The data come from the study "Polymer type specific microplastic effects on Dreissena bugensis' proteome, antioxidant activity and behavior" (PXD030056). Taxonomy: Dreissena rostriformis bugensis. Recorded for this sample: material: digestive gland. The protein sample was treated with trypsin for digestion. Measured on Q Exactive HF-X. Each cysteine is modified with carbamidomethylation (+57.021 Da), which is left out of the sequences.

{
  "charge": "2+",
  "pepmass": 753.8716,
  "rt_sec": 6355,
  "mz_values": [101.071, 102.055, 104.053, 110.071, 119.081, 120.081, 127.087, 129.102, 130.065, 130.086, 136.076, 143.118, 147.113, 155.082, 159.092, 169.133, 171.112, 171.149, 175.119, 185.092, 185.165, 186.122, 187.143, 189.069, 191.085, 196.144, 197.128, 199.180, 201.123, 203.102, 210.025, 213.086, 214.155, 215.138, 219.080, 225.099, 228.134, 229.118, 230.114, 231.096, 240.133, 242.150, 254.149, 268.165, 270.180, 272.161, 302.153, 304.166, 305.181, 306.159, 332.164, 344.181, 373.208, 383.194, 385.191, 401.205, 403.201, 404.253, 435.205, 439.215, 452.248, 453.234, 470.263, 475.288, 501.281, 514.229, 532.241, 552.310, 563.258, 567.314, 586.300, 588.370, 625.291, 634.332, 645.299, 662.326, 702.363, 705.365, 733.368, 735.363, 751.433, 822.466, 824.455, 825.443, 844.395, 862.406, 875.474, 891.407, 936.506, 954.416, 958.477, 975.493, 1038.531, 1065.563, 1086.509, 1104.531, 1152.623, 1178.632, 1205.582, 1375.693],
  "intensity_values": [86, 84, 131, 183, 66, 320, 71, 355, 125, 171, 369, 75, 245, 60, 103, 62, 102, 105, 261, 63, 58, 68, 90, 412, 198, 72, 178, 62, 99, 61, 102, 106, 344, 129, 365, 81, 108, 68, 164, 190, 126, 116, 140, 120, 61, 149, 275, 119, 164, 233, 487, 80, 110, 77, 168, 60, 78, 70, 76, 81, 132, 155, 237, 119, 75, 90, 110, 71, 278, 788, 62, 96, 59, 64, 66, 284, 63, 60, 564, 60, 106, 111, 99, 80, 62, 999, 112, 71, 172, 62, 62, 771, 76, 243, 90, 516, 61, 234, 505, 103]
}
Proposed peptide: MGLTEIEAVQEMR (very strong, 99%)
PTMs: none
Calculated mass: 1505.7218 Da
Precursor error: +4.5 ppm
Bond coverage: 12 of 12
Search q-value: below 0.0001
Residues whose order the peaks leave open: none
What each peak is:
101.071,Q immonium
102.055,E immonium
104.053,M immonium
175.119,y1
189.069,b2
254.149,int(GLT-H2O)
272.161,int(GLT)
302.153,b3
306.159,y2
344.181,int(LTE)
385.191,b4-H2O
401.205,int(GLTE)
403.201,b4
435.205,y3
514.229,b5-H2O
532.241,b5
563.258,y4
645.299,y5-NH3
662.326,y5
733.368,y6
844.395,y7-H2O
862.406,y7
958.477,y8-NH3
975.493,y8
1086.509,y9-H2O
1104.531,y9
1205.582,y10
1375.693,y12